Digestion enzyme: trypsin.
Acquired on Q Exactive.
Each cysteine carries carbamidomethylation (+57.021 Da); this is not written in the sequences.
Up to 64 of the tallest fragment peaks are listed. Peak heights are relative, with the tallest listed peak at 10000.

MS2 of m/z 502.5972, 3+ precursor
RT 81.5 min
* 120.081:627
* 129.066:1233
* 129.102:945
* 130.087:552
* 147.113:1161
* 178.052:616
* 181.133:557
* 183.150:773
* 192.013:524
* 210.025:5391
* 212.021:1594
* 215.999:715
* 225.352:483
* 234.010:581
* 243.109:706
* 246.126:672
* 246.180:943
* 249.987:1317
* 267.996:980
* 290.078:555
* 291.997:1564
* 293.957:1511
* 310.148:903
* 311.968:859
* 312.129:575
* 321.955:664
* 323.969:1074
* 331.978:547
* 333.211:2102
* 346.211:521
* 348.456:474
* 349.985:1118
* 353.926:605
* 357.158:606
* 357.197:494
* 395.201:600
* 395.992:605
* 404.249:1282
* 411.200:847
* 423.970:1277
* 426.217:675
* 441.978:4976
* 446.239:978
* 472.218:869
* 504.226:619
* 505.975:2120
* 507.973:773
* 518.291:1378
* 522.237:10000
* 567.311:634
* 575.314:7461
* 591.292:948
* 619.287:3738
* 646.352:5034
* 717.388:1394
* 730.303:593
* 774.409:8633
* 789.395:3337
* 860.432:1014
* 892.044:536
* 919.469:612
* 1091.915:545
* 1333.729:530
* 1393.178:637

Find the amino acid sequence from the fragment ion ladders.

The precursor m/z of 502.5972 at charge 3+ translates to a neutral mass of 1504.770 Da.

From the C-terminus, the y series, with water plus one proton (19.018) as its origin:
y1 147.113: +128.095 = K
y2 246.180: +99.067 = V
y3 333.211: +87.031 = S
y4 404.249: +71.038 = A
y5 518.291: +114.042 = N
y6 575.314: +57.023 = G
y7 646.352: +71.038 = A
y8 717.388: +71.036 = A
y9 774.409: +57.021 = G
The whole peptide (MH+) lies 731.37 above the last y ion, matching a gap of unknown composition

Stepping through the b ions from the N-terminus, beginning from a proton (1.007):
b ion 522.237: +521.230 = a gap of unknown composition
b ion 619.287: +97.050 = P
b ion 789.395: +170.108 = possibly A + V, or G + L/I
b ion 860.432: +71.037 = A

b 619.287 plus y 774.409 differs from the neutral mass plus two protons by 113.09 = L/I

Partial sequence: [521.230 Da]PLGAAGNASVK. Any L could be I.

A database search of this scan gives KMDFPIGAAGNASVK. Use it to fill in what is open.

- KMDF: calculated 521.231, observed 521.230
Whole peptide: calculated 1504.771 Da, measured 1504.770.

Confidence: firm
Peak annotations:
b(4): 522.24
y(9): 774.41
y(6): 575.31
y(7): 646.35
b(5): 619.29
b(7): 789.40
y(3): 333.21
y(8): 717.39
y(5): 518.29
y(4): 404.25
internal-GA: 129.07
y(1): 147.11
b(8): 860.43
a(5): 591.29
y(1)-H2O: 129.10
y(2): 246.18
b(5)++: 310.15
internal-AGN: 243.11
imm(F): 120.08
b(4)-H2O: 504.23
b(3)-H2O: 357.16
b(7)++: 395.20
y(1)-NH3: 130.09